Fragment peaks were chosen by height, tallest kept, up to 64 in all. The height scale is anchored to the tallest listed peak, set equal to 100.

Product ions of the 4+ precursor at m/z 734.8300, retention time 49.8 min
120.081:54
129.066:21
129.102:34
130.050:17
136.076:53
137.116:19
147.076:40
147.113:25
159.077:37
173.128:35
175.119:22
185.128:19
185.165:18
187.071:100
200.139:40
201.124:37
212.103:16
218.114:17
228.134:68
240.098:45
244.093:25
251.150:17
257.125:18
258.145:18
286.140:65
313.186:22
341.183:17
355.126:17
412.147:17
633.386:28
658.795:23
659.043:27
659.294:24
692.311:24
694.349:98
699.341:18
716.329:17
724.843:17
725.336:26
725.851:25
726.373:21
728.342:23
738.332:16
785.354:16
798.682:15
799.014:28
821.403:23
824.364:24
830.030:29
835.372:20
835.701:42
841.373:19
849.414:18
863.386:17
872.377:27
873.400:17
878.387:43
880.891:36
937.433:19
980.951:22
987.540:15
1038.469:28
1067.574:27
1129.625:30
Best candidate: DAVQQDGFNSLNTAHATENHGTGNHTAQ at M+1, high, 85%; or other, very low, 15%
Chemical formula: C119H179N41O47 | Explained intensity: 34% | Species: Homo sapiens | Measured neutral mass: 2935.291 Da (M+1 peak) | Stretches of unproven order: D1-A2, D6-F8, N12-A16, T17-H20, T22-T26
Peak annotations: 120.081 (imm(F)) | 129.066 (y(1)-H2O) | 130.050 (y(1)-NH3) | 147.076 (y(1)) | 159.077 (a(2)) | 187.071 (b(2)) | 218.114 (y(2)) | 258.145 (a(3)) | 286.140 (b(3)) | 692.311 (y(20) 3+) | 728.342 (y(7)) | 785.354 (y(8)) | 798.682 (y(23) 3+) | 799.014 (y(23) 3+ iso1) | 835.372 (b(16) 2+) | 841.373 (y(24) 3+) | 872.377 (y(17)-NH3 2+) | 880.891 (y(17) 2+) | 937.433 (y(18) 2+) | 980.951 (y(19) 2+)

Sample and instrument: Species: Homo sapiens. Fragment ions were generated by HCD.